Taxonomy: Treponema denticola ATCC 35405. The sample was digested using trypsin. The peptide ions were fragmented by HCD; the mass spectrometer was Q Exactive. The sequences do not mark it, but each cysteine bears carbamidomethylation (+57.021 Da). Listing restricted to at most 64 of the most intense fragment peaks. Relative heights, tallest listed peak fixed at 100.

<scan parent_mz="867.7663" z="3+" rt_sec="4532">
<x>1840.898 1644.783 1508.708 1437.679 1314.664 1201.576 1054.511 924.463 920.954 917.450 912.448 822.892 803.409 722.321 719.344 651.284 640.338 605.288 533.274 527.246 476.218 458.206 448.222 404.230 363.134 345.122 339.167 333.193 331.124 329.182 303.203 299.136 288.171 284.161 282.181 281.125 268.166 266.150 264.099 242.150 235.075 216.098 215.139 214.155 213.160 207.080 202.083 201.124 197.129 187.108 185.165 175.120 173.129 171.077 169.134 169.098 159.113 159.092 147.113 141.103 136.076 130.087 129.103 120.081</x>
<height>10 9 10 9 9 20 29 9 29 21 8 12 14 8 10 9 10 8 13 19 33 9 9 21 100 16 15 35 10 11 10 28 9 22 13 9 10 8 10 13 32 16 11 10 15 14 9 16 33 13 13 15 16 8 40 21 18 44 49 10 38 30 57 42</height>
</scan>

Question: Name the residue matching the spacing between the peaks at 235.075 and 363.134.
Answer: The step is 128.059; glutamine (Q) has residue mass 128.059 and matches it.

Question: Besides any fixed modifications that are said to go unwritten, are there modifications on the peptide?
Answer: Reportable modification: yes; oxidation on M1.

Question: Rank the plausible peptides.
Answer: M(+15.99)SQLVSVPVSNELFHNGNVEAWK (0.99)

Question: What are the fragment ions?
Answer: 363.134 -> b3+ | 129.103 -> y1-H2O+ | 147.113 -> y1+ | 159.092 -> imm. W | 120.081 -> imm. F | 169.134 -> internal-VP-CO | 333.193 -> y2+ | 197.129 -> internal-VP | 476.218 -> b4+ | 235.075 -> b2+ | 130.087 -> y1-NH3+ | 920.954 -> y16++ | 1054.511 -> y9+ | 299.136 -> b3-CH4SO+ | 284.161 -> internal-SVP | 169.098 -> internal-VS-H2O | 404.230 -> y3+ | 917.450 -> y8+ | 1201.576 -> y10+ | 527.246 -> internal-PVSNE | 159.113 -> internal-VS-CO | 216.098 -> internal-SQ | 345.122 -> b3-H2O+ | 213.160 -> internal-LV | 207.080 -> a2+ | 803.409 -> y7+ | 242.150 -> internal-QL | 185.165 -> internal-LV-CO | 187.108 -> internal-VS | 533.274 -> y4+ | 822.892 -> y14++ | 329.182 -> internal-SQL | 1840.898 -> y16+ | 214.155 -> internal-QL-CO | 331.124 -> internal-SNE | 458.206 -> b4-H2O+ | 1314.664 -> y11+ | 448.222 -> a4+ | 1644.783 -> y14+ | 202.083 -> internal-SN | 171.077 -> b2-CH4SO+ | 912.448 -> y16-NH3++ | 266.150 -> internal-SVP-H2O

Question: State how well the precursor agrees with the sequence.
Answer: Computed m/z 867.7637, giving +3.0 ppm error.

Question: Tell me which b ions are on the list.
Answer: b2, b3 and b4.

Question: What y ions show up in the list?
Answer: y1, y2, y3, y4, y7, y8, y9, y10, y11, y14 and y16.

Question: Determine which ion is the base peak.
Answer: The peak at m/z 363.134 belongs to b3+, i.e. the first 3 residues (MSQ), charge 1+.